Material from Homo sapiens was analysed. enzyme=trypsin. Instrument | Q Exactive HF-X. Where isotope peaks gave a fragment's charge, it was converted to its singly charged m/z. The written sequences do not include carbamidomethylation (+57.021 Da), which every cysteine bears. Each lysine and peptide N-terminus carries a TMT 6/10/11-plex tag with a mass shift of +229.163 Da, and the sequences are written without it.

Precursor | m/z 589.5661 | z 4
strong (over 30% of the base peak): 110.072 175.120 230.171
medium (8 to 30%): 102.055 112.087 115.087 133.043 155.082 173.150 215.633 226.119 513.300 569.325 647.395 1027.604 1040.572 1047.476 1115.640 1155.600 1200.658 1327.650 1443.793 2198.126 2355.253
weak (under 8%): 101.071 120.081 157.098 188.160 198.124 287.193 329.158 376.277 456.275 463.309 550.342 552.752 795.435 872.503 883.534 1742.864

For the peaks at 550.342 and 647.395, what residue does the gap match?
They sit 97.053 apart, and that matches proline (P) (residue mass 97.053).

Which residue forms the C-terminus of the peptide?
Lysine (K).

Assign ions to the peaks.
101.071  immonium Q
102.055  immonium E
112.087  immonium R-NH3
230.171  whole tag
329.158  internal GDR
376.277  y1+
463.309  y2+
513.300  b3-NH3+
550.342  y3+
647.395  y4+
795.435  b6-NH3+
872.503  y6+
1040.572  b8+
1155.600  b9+
1200.658  y9+
1327.650  b11+
2355.253  p+

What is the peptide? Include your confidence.
1. SRGPQGVEDGDRPQPSSK	firm, 99%

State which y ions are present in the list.
y1, y2, y3, y4, y6 and y9.

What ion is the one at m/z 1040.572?
That peak, m/z 1040.572, is b8+: the first 8 residues (SRGPQGVE), charge 1+.

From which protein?
Corrinoid adenosyltransferase MMAB (MMAB, Q96EY8), residues 34 to 51.

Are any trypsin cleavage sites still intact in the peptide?
1; cleavage was missed after R2.